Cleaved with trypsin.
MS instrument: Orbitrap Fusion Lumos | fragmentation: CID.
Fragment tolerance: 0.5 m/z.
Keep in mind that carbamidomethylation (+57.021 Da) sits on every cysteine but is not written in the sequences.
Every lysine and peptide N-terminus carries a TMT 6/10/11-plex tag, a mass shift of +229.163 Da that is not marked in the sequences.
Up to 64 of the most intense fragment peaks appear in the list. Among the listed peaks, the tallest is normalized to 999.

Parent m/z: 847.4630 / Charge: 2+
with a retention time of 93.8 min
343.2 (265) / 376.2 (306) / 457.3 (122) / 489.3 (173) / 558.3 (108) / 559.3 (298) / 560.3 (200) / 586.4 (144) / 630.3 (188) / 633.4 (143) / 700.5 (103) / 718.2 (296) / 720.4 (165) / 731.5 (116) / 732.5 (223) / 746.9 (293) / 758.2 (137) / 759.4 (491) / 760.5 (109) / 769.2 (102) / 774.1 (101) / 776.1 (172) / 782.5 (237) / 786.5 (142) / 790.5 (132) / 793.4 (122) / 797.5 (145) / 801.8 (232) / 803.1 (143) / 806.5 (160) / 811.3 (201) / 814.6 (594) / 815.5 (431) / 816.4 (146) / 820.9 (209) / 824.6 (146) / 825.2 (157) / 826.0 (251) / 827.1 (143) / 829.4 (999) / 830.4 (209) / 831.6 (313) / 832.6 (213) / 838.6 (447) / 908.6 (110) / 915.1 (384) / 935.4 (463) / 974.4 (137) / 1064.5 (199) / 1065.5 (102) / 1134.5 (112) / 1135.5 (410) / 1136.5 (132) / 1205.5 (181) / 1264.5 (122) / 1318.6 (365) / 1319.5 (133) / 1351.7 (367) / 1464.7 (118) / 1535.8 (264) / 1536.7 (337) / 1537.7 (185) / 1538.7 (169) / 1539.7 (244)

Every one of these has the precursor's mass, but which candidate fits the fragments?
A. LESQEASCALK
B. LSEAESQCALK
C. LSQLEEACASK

Answer: B

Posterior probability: 99%
Fragment ions: 343.2 = b1, 376.2 = y1, 489.3 = y2, 559.3 = b3, 560.3 = y3, 630.3 = b4, 720.4 = y4, 759.4 = b5, 760.5 = b5 M+1, 838.6 = parent-H2O 2+, 935.4 = y6, 974.4 = b7, 1064.5 = y7, 1065.5 = y7 M+1, 1134.5 = b8, 1135.5 = y8, 1136.5 = y8 M+1, 1205.5 = b9, 1264.5 = y9, 1318.6 = b10, 1319.5 = b10 M+1, 1351.7 = y10